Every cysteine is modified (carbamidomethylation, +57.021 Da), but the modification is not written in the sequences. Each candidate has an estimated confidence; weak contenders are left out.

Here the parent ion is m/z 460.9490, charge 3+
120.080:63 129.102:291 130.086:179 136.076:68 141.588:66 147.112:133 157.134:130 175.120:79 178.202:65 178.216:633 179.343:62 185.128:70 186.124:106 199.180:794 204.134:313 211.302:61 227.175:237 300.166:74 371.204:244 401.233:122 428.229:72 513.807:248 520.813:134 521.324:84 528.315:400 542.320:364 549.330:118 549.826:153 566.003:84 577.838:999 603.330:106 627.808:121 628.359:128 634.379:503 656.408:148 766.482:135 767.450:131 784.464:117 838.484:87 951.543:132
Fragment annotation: y1+ = 147.112, y2+ = 204.134, y5+ = 528.315, y6+ = 656.408, y7+ = 784.464, y8++ = 513.807, y9++ = 542.320, y10++ = 577.838, y11++ = 634.379, b2+ = 227.175, y1-H2O+ = 129.102, y1-NH3+ = 130.086, y2-H2O+ = 186.124, y7-NH3+ = 767.450, a2+ = 199.180, internal-LA-CO = 157.134, internal-LA = 185.128, internal-GK[+114.0429] = 300.166, internal-K[+114.0429]Q = 371.204
Peptide candidates:
* ILAGK[+114.0429]QKPNLGK | confident
Monoisotopic mass: 1379.8249 Da | Precursor mass error: +0.2 ppm | Organism: Homo sapiens | Neutral mass: 1379.825 Da

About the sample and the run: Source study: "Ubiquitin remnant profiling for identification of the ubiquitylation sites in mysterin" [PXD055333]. The sample was taken from Homo sapiens. Proteins were digested with trypsin. Which instrument and fragmentation? Orbitrap Fusion Lumos and HCD.